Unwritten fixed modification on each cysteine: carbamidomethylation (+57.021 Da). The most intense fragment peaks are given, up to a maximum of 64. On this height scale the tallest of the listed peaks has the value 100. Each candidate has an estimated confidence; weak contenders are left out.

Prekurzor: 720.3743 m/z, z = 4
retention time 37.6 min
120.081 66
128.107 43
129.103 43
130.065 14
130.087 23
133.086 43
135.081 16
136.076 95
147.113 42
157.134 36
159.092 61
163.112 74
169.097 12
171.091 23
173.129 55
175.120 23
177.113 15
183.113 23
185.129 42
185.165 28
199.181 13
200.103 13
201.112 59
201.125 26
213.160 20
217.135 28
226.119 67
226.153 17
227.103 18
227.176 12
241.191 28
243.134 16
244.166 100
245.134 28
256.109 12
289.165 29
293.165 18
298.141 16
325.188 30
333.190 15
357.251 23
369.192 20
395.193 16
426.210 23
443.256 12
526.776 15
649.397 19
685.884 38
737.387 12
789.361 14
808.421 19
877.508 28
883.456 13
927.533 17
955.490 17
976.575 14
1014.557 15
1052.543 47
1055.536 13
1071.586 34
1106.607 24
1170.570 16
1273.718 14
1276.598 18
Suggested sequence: TVLELMNPEAQLPQVYPFAADLYQK
Estimated probability: 0.90
Mods: none
Mass error: +2.0 ppm
Share of listed intensity explained: 31%
Bonds covered: 7 of 24
Organism: Homo sapiens
Fragment assignments:
imm. F	120.081
y1-H2O	129.103
y1-NH3	130.087
imm. Y	136.076
y1	147.113
a2	173.129
b2-H2O	183.113
b2	201.125
int PEA	298.141
int PQV	325.188
y6 2+	369.192
b4	443.256
y9 2+	526.776
y6	737.387
y7	808.421
y8	955.490
y9	1052.543

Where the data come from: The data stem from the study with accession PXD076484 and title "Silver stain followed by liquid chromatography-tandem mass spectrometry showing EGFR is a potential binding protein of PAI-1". In terms of species, the sample is from Homo sapiens. Protein digestion was performed with trypsin. Note that the data were acquired on Q Exactive Plus with HCD fragmentation.